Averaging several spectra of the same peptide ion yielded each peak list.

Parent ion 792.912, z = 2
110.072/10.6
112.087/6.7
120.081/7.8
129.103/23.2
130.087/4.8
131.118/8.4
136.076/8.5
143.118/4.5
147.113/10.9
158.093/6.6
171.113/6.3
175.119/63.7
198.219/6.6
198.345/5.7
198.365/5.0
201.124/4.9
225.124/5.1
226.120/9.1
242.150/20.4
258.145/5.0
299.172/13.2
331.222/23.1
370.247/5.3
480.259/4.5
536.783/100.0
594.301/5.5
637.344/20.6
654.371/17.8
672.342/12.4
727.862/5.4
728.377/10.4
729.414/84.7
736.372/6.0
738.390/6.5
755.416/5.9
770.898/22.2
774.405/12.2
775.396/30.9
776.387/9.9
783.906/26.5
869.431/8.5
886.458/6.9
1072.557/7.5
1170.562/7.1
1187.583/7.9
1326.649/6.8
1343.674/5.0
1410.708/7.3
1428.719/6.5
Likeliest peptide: LQGVDSVMTPPERR, probability 0.99
Modifications: none
Molecular formula: C66H113N21O22S
Calculated monoisotopic mass: 1583.8090 Da
Intensity explained: 57%
Species: Escherichia coli
Order not fixed by the main ion series: S6-V7, P10-E12
Identified fragments:
112.087 → imm. R-NH3
158.093 → y1-NH3
175.119 → y1
225.124 → b2-NH3
242.150 → b2
299.172 → b3
331.222 → y2
480.259 → int. PPER
536.783 → y9²⁺
594.301 → y10²⁺
637.344 → y5-NH3
654.371 → y5
672.342 → y12²⁺
727.862 → y13-NH3²⁺
736.372 → y13²⁺
738.390 → y6-NH3
755.416 → y6
783.906 → prec-H2O²⁺
869.431 → y7-NH3
886.458 → y7
1072.557 → y9
1170.562 → y10-NH3
1187.583 → y10
1326.649 → y12-NH3
1343.674 → y12
1410.708 → b13

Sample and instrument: The biological material was derived from Escherichia coli. These are HCD spectra.